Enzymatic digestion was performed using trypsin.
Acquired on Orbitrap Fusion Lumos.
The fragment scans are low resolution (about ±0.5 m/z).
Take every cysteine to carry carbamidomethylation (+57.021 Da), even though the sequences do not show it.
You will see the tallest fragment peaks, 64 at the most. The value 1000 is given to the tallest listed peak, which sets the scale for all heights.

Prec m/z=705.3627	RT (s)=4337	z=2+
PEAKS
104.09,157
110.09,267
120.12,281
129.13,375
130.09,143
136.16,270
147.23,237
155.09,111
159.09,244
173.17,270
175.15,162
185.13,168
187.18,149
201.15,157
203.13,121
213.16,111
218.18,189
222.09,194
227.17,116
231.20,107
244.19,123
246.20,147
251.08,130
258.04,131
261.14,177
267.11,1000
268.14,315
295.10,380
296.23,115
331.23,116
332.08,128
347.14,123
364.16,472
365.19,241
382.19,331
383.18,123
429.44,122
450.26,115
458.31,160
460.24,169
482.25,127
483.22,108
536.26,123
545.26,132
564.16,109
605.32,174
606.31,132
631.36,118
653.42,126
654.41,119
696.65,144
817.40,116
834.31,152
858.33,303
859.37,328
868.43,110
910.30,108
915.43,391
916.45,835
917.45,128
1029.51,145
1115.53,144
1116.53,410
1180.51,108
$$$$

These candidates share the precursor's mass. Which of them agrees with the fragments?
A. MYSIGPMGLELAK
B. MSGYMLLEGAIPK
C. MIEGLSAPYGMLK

A
b and y ions matched: 11 for A, 3 for B and 2 for C.

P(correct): 0.99
Interpreted peaks: 147.23 (y1 +K) | 218.18 (y2 +A) | 331.23 (y3 +L) | 460.24 (y4 +E) | 858.33 (y8) | 915.43 (y9 +G) | 458.31 (y9^2) | 1115.53 (y11 +SI) | 295.10 (b2 +MY) | 382.19 (b3 +S) | 129.13 (y1-18) | 201.15 (y2-17) | 364.16 (b3-18) | 267.11 (a2) | 696.65 (precursor-18^2) | 136.16 (Y immonium) | 383.18 (b3+i)